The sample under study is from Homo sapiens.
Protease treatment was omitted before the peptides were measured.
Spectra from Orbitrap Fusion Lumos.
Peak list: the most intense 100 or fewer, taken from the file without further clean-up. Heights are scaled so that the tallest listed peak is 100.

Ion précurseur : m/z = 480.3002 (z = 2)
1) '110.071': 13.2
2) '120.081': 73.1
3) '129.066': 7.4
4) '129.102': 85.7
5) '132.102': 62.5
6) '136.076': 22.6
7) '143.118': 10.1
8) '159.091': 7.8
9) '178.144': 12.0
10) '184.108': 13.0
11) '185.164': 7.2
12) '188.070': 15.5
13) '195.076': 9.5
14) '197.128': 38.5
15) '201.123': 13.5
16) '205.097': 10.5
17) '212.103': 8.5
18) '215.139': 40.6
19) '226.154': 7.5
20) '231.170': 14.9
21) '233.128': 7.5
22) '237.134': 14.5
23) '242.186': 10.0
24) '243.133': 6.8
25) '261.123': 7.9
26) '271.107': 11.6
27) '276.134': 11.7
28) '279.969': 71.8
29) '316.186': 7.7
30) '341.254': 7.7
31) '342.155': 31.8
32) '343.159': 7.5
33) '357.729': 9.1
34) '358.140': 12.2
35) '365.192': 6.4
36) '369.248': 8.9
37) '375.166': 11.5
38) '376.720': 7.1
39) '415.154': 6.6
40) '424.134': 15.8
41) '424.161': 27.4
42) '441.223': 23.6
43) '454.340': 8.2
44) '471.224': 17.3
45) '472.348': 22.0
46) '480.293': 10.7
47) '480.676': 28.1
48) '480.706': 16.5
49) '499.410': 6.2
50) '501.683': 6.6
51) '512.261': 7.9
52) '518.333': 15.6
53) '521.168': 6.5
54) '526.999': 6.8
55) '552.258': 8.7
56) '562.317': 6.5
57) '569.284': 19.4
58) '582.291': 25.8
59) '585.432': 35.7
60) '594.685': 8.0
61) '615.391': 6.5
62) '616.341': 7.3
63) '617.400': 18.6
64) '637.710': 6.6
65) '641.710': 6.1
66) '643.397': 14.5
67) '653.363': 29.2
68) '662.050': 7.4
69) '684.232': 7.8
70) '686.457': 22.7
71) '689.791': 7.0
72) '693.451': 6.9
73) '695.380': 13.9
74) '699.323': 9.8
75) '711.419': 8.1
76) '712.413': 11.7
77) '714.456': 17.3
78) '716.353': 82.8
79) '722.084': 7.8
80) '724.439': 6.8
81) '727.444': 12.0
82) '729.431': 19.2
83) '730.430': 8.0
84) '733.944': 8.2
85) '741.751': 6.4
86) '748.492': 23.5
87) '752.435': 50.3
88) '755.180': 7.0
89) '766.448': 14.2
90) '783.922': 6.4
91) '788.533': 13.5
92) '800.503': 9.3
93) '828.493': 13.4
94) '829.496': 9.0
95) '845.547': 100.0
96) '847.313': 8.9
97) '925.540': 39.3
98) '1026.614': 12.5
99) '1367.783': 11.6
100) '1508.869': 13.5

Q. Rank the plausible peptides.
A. NPYLKLVL
ID confidence: 99%

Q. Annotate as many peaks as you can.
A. 132.10 y(1); 231.17 y(2); 472.35 y(4); 585.43 y(5); 748.49 y(6); 845.55 y(7); 212.10 b(2); 375.17 b(3); 616.34 b(5); 729.43 b(6); 828.49 b(7); 454.34 y(4)-H2O; 195.08 b(2)-NH3; 358.14 b(3)-NH3; 471.22 b(4)-NH3; 711.42 b(6)-H2O; 184.11 a(2); 800.50 a(7); 341.25 int. KLV; 518.33 int. YLKL; 714.46 int. PYLKLV; 136.08 imm. Y; 730.43 b(6) isotope; 829.50 b(7) isotope

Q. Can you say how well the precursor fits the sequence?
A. Computed m/z 480.2999, giving +0.7 ppm error.

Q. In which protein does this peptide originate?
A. Kelch repeat and BTB domain-containing protein 8 (KBTBD8, Q8NFY9), residues 522 to 529.

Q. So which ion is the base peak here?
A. The ion at m/z 845.547 is y(7), corresponding to the last 7 residues (PYLKLVL), charge 1+.